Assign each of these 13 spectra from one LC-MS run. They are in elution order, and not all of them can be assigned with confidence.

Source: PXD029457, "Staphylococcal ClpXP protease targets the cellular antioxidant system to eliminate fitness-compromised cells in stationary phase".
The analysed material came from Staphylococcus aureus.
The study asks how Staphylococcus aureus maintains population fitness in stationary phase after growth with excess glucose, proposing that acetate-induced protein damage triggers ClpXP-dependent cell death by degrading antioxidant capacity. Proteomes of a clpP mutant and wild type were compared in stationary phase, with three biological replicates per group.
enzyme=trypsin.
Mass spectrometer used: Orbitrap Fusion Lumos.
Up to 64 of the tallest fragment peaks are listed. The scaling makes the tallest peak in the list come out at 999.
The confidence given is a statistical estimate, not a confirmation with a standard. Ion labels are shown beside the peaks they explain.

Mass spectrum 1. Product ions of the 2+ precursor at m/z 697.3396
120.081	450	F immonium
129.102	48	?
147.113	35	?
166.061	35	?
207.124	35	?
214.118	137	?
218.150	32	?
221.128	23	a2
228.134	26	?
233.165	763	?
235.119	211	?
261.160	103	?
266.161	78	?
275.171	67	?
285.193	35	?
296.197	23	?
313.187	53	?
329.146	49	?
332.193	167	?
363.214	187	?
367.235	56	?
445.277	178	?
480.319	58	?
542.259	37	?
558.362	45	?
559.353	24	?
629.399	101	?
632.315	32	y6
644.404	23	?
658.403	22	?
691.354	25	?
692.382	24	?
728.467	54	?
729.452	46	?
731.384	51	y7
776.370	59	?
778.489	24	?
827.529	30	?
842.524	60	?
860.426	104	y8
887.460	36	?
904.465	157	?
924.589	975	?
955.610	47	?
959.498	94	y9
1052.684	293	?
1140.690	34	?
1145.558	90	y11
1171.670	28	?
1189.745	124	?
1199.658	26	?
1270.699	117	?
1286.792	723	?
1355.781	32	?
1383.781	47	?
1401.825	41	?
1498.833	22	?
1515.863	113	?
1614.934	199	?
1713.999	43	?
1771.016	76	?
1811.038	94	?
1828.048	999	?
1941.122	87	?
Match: FTGEVEVVD[-18.0106]GGFR
Estimated confidence: 35%

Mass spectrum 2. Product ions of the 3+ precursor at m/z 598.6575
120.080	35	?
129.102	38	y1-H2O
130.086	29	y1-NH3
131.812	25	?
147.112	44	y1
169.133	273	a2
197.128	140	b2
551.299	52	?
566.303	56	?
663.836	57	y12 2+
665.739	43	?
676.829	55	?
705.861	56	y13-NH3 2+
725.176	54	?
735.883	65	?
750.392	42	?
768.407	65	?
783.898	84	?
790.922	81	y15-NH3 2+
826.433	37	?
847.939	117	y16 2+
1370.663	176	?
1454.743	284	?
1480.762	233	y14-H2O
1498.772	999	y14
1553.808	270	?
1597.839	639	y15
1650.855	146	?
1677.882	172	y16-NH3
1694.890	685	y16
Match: VPVATGSLTELTVVLEK plus a calcium ion in place of two protons (+37.947 Da), site not determined
Estimated confidence: 40%

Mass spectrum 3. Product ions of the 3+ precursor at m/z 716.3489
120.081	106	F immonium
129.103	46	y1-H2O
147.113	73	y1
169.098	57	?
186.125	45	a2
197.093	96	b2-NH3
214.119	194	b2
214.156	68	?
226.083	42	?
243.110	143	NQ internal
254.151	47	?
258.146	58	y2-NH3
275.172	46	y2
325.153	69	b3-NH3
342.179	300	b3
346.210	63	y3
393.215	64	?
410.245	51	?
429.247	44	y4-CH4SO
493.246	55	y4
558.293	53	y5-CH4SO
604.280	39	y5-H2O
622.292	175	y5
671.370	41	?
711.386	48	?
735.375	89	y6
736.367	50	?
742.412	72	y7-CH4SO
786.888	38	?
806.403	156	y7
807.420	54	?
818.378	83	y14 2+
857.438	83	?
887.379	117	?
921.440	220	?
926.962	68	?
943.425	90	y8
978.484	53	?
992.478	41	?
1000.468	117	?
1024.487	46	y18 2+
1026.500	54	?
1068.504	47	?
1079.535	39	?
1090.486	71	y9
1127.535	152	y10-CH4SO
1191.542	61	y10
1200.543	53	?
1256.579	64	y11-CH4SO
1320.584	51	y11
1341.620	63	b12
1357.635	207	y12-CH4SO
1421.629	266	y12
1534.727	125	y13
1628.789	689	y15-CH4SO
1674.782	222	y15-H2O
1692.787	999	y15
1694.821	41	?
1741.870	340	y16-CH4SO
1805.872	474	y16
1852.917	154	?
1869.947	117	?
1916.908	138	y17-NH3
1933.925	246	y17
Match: VNQIGTLTETFDAIEM[+15.9949]AQK and a sodium ion in place of a proton (+21.982 Da), position not fixed by the fragments
Estimated confidence: 90%

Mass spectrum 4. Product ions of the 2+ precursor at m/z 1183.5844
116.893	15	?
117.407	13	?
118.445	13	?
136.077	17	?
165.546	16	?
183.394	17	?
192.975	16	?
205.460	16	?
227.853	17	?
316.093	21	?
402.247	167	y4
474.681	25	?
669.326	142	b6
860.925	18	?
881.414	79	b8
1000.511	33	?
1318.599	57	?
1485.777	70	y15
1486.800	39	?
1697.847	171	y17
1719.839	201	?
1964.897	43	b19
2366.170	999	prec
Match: GTFIIDPDGVVQASEINADGIGR + a sodium ion in place of a proton (+21.982 Da) (site open)
Estimated confidence: 40%

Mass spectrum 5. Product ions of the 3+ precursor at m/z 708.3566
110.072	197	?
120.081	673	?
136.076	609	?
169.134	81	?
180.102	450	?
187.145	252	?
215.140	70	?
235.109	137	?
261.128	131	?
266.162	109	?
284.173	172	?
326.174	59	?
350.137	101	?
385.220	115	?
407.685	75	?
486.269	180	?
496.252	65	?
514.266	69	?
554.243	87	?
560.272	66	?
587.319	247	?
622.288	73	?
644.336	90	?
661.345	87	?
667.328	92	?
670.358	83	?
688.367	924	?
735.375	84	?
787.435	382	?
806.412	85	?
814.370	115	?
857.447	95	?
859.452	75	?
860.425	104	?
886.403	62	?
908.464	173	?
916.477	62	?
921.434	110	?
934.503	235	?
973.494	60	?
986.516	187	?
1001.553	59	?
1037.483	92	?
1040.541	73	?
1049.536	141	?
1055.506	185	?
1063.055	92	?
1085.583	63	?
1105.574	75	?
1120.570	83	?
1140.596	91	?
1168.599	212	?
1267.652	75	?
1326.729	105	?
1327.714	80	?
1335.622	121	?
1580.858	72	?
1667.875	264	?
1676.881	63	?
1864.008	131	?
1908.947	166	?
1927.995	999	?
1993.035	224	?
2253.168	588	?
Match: unidentified

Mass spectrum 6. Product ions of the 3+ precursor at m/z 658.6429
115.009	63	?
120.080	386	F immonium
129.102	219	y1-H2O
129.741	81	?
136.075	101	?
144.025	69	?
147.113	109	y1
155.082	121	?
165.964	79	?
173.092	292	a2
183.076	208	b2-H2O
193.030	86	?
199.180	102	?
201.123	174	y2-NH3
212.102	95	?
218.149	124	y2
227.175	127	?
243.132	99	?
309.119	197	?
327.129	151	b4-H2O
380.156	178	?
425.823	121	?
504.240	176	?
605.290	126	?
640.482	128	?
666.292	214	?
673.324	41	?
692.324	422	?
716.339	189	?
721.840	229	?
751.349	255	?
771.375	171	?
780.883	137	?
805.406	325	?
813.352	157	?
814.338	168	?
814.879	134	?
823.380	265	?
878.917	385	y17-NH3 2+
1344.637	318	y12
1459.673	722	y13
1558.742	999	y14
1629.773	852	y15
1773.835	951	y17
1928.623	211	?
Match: EAGSAVDAVFESIQNSLAK with a calcium ion in place of two protons (+37.947 Da) (unlocalised)
Estimated confidence: 40%

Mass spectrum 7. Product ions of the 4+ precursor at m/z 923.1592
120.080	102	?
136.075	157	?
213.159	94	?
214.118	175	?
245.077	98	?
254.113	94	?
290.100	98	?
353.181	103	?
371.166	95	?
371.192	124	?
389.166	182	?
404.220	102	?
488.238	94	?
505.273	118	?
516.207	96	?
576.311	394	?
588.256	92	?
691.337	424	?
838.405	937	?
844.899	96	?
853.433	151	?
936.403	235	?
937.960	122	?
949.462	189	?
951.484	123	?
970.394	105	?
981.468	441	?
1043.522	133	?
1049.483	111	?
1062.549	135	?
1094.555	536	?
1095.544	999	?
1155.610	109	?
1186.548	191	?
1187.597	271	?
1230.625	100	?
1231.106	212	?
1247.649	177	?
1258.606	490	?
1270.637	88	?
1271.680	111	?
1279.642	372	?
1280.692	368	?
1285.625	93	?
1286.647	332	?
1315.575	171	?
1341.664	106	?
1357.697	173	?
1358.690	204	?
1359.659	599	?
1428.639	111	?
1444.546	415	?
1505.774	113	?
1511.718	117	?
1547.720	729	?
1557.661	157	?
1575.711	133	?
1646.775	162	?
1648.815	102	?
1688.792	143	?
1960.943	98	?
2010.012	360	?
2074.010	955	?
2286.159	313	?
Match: unassigned

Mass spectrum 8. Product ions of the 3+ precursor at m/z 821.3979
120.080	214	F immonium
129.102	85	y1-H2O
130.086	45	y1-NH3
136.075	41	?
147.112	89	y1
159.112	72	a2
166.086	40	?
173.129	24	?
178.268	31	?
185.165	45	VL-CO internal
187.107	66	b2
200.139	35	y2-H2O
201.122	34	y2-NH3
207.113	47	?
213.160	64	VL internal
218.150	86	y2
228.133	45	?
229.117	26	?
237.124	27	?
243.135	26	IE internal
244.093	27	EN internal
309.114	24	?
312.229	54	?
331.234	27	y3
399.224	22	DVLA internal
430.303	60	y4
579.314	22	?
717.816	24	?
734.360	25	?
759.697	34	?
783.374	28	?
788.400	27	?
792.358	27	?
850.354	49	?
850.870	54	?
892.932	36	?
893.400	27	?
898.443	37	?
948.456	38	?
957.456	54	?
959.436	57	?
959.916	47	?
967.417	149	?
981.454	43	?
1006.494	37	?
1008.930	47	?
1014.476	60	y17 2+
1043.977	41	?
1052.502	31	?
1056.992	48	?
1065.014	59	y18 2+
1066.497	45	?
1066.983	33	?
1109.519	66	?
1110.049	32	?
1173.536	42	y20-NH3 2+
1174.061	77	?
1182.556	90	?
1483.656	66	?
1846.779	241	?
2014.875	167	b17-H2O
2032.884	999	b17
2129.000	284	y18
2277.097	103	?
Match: VSFTDEQLIENFNTLQDVLAK plus a calcium ion in place of two protons (+37.947 Da), site not determined
Estimated confidence: 40%

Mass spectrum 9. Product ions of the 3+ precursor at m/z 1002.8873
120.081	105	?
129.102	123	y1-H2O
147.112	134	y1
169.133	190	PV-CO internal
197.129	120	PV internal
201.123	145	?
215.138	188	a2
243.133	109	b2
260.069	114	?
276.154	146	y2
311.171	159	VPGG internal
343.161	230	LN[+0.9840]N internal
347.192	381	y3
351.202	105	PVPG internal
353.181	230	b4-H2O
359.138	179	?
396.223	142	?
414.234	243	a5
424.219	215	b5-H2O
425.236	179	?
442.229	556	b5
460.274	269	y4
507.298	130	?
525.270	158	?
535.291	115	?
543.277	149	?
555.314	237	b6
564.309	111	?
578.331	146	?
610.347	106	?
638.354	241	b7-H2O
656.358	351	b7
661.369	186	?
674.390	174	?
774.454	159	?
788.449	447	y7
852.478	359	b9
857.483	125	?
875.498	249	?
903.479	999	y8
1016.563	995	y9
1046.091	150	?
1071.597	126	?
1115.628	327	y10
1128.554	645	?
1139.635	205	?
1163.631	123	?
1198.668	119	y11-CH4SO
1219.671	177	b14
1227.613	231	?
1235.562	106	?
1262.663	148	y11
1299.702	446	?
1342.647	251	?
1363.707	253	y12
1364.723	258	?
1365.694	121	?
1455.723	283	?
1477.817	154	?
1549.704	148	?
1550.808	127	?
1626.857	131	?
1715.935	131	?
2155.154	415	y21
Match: EIAGAITPVPGGVGPLTITM[+15.9949]VLN[+0.9840]NTLLAEK
Estimated confidence: 98%

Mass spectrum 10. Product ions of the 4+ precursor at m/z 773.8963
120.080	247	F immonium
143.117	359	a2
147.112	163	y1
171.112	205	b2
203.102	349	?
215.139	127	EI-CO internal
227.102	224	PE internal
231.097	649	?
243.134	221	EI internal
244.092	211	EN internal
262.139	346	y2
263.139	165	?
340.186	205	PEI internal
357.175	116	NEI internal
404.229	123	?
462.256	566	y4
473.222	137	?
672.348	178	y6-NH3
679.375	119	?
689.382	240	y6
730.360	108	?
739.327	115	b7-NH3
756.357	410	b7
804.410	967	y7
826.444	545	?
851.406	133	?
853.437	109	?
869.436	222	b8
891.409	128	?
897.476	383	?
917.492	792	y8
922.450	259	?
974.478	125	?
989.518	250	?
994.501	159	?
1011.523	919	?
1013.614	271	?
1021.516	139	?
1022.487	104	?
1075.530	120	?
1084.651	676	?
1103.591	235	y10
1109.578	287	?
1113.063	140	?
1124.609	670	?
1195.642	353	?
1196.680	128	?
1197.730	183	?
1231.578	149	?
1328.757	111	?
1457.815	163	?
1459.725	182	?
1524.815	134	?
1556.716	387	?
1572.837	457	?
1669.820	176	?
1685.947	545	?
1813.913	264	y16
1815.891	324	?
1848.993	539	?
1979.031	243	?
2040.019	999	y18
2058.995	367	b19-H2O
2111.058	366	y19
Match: AVENVNEIIAPEIIEGEFSVLDQVSIDK with a sodium ion in place of a proton (+21.982 Da); the site is not settled
Estimated confidence: 40%

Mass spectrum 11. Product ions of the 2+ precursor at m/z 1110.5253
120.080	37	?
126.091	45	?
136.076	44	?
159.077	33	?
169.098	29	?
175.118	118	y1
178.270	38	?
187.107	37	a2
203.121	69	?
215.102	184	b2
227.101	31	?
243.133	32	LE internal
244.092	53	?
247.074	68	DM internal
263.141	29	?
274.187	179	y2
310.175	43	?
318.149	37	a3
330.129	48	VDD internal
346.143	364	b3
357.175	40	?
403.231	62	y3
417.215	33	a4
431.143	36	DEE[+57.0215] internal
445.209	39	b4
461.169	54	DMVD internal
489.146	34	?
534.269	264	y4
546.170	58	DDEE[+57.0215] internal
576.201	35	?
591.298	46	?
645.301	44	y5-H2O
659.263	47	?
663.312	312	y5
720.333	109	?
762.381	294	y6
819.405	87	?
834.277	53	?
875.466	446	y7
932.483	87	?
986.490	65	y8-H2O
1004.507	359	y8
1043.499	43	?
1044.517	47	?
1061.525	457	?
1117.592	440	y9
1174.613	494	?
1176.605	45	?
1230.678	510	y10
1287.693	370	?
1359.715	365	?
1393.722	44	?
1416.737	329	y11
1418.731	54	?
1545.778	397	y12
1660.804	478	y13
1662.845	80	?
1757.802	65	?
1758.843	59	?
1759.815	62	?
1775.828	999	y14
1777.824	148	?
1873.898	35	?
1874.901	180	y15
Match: VDMVDDEE[+57.0215]LLELVEMEVR
Estimated confidence: 35%
Also possible: VDMVDDE[+57.0215]ELLELVEMEVR - 30%
The doubt is over which residue is modified.

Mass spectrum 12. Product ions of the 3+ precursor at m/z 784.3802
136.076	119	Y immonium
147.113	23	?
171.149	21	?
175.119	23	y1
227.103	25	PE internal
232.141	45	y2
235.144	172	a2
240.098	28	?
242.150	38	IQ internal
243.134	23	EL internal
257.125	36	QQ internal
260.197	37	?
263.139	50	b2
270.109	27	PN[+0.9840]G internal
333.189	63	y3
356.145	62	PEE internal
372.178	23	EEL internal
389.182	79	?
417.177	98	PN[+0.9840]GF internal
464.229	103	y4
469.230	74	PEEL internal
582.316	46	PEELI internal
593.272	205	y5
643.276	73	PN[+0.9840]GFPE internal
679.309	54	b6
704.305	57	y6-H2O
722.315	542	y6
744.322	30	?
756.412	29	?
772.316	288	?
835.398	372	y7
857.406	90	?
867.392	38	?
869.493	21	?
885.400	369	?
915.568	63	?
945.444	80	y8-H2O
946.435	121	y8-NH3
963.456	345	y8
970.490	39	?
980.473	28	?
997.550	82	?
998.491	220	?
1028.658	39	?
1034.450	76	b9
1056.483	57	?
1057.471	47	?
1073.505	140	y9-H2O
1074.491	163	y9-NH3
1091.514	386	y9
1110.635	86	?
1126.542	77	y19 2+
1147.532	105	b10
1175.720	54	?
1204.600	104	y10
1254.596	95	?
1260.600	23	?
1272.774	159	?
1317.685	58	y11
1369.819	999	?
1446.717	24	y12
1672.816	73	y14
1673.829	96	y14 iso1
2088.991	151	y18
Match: VYPN[+0.9840]GFPEELIQQIEEMTGR
Estimated confidence: 95%

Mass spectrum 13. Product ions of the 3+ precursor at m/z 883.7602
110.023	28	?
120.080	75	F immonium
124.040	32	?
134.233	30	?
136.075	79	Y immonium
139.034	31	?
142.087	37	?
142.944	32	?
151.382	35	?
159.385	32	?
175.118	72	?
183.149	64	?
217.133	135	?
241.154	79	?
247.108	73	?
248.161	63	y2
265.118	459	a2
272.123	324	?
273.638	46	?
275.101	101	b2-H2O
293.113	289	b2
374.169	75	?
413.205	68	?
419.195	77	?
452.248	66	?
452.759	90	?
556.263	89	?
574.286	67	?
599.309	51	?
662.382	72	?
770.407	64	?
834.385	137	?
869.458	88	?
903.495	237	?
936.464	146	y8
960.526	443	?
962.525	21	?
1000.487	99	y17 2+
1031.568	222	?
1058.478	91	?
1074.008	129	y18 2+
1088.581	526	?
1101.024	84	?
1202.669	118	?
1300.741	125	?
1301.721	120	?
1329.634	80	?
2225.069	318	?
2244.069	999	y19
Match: EYLPFESLILDLNQPFDVTETK, carrying a calcium ion in place of two protons (+37.947 Da) at an undetermined site
Estimated confidence: 40%